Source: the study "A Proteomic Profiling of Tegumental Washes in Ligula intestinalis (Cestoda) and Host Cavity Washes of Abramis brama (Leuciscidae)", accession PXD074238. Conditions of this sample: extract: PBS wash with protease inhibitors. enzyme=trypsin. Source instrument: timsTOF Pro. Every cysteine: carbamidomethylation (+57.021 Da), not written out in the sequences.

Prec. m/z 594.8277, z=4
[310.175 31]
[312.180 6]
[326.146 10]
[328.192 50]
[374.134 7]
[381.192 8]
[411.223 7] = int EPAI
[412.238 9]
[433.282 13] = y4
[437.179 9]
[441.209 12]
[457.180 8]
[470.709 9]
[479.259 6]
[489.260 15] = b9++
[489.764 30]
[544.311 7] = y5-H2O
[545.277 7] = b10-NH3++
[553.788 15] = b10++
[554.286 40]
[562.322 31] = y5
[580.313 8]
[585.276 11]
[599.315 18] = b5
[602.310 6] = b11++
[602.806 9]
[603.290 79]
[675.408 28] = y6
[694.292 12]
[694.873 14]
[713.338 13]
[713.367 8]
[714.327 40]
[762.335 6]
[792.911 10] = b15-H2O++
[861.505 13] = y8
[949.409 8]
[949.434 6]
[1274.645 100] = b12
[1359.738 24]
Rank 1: RLEAELGAHEPAIQSVLETGKK (confidence 0.90)
Monoisotopic mass: 2375.2809 Da
Backbone bonds with an ion: 9 of 21
Observed mass: 2375.282 Da
Order not shown by the fragments: R1-E5, L6-H9, I13-Q14, S15-V16, T19-K22